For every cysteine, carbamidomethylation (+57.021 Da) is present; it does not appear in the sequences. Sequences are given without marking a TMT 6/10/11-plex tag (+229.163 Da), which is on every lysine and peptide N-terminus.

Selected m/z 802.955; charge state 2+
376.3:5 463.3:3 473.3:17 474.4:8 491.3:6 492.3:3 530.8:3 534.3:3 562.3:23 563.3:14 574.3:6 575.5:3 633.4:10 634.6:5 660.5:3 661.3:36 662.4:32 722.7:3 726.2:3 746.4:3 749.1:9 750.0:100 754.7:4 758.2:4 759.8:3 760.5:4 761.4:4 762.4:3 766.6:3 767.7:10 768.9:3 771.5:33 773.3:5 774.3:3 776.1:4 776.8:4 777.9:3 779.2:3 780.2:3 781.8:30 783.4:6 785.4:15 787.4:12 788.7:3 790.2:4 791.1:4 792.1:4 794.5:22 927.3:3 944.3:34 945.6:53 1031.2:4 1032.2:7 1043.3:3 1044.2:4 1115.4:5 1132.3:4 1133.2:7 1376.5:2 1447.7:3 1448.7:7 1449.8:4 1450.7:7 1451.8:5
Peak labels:
376.3  y1
463.3  a3
473.3  y2
491.3  b3
534.3  a4
562.3  b4
574.3  y3
575.5  y3 M+1
633.4  a5
661.3  b5
760.5  y5
944.3  y7
Match: GGFAVPSGETPK [99%]
Mods: only the fixed ones | Molecular formula: C67[13C]8H119N15[15N]2O21 | Calculated monoisotopic mass: 1603.8976 Da | Explained intensity: 23% | Protein match: Fidgetin-like protein 2 (FIGNL2, A6NMB9) | Residues: 357-368 | Protein's organism: Homo sapiens | Neutral mass: 1603.895 Da | Order not shown by the fragments: G1-F3, P6-S7, G8-E9

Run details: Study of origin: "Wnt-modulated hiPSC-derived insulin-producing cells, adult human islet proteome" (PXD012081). Taxon: Homo sapiens. The sample: run type: fraction series; material: hiPSC-derived pancreatic endocrine cells and adult pancreatic islets (mixed in TMT pool); extract: basic pH reversed-phase peptide fraction. Digestion: trypsin. Instrument: Orbitrap Fusion (fragmentation by CID). Fragment tolerance: 0.5 m/z.